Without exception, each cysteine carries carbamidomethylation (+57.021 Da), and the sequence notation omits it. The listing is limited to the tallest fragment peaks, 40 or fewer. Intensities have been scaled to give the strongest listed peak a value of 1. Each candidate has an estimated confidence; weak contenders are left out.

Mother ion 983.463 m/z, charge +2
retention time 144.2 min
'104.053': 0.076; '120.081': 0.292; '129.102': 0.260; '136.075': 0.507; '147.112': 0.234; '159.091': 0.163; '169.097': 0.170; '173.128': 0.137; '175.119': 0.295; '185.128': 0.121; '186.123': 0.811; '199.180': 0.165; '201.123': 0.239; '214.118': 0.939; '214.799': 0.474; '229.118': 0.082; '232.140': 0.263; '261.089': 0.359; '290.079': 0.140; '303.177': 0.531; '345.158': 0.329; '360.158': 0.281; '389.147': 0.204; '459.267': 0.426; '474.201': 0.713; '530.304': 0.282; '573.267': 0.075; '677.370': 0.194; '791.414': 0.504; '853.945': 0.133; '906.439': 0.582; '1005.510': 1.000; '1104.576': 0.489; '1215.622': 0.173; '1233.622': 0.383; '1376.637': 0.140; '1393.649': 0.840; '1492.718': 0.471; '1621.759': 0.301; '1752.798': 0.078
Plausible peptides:
  NVMEVCEVVS[+27.9949]NFAGVAGR (prob. 0.90)
Theoretical neutral mass: 1964.9084 Da
Share of listed intensity explained: 81%
Bonds covered: 15 of 17
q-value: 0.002
Measured neutral mass: 1964.911 Da
Stretches of unproven order: N1-V2, G14-V15
Peak assignments:
- 175.119: y1+
- 232.140: y2+
- 303.177: y3+
- 459.267: y5+
- 530.304: y6+
- 677.370: y7+
- 791.414: y8+
- 906.439: y9+
- 1005.510: y10+
- 1104.576: y11+
- 1233.622: y12+
- 1393.649: y13+
- 1492.718: y14+
- 1621.759: y15+
- 1752.798: y16+
- 214.118: b2+
- 345.158: b3+
- 474.201: b4+
- 573.267: b5+
- 186.123: a2+
- 201.123: internal-EV-CO
- 229.118: internal-EV
- 261.089: internal-ME
- 290.079: internal-CE
- 360.158: internal-VME
- 389.147: internal-EVC
- 104.053: immonium M
- 120.081: immonium F

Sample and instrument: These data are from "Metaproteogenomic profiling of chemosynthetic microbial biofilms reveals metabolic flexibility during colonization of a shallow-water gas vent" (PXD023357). Experimental condition: organism: microbial mat metagenome (Epsilon- and Gammaproteobacteria); material: filamentous microbial biofilm; setting: shallow-water marine gas vent, about 3 m depth; extract: total protein, Laemmli buffer and urea, in-gel trypsin digest; method: label-free nanoLC-MS/MS, C18, Q Exactive HF, data-dependent acquisition. The peptides come from proteins digested with trypsin.